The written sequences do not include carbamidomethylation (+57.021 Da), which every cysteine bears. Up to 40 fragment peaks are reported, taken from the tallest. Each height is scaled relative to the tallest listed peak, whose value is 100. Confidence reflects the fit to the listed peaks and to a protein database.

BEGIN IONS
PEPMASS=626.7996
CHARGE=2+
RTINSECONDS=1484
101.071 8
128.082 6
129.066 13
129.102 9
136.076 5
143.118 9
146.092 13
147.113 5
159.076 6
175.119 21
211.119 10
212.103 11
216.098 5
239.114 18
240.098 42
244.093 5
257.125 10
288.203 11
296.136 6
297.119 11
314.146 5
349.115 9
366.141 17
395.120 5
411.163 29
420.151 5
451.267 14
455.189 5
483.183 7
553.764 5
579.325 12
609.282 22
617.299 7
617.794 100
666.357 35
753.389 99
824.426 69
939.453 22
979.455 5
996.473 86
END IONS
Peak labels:
  175.119 y1
  288.203 y2
  451.267 y3
  579.325 y4
  666.357 y5
  753.389 y6
  824.426 y7
  553.764 y10-H2O++
  240.098 b2-H2O
  297.119 b3-H2O
  411.163 b4-H2O
  483.183 b5-NH3
  101.071 a1
  617.794 precursor-H2O++
  159.076 int AS
  216.098 int SQ
  136.076 immonium Y
Best hit: QEGNASSQYLR (confidence 99%)
PTMs: none
Elemental formula: C51H81N17O20
Monoisotopic mass: 1251.5844 Da
Mass error: +0.2 ppm
Bonds covered: 7 of 10
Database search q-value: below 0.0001
Observed mass: 1251.585 Da

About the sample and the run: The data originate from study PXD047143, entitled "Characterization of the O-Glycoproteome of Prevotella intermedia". Origin (species): Prevotella intermedia ATCC 25611 = DSM 20706. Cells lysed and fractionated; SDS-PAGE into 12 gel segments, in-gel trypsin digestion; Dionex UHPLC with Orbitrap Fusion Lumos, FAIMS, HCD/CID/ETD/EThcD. Proteins were proteolysed with trypsin. Mass spectrometer used: Orbitrap Fusion Lumos.